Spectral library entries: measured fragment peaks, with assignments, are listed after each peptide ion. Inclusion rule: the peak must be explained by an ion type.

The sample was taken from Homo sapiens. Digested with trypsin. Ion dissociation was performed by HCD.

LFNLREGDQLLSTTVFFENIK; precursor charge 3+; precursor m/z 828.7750
233.165	11	a2
261.158	8	b2
374.244	8	y3
503.279	9	y4
537.273	32	b9²⁺
593.819	15	b10²⁺
650.349	16	y5
797.419	66	y6
896.497	29	y7
997.536	13	y8
1073.547	58	b9
1098.578	16	y9
1185.616	56	y10
1186.617	100	b10
1298.700	11	y11
1299.708	17	b11
Assignment confidence: 99%

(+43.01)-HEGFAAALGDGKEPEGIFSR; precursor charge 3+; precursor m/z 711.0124
102.056	11	immonium E
110.072	44	immonium H
120.081	66	immonium F
153.077	22	a1
175.119	28	y1
181.072	23	b1
310.115	14	b2
403.212	13	y7²⁺
409.221	13	y3
560.294	11	y10²⁺
579.326	20	y5
705.338	14	parent-NH3³⁺
773.895	11	y15²⁺
805.421	100	y7
809.415	16	y16²⁺
911.461	14	y18²⁺
911.963	17	y18²⁺ isotope
934.464	34	y8
975.984	12	y19²⁺
1291.633	12	y12
Assignment confidence: 99%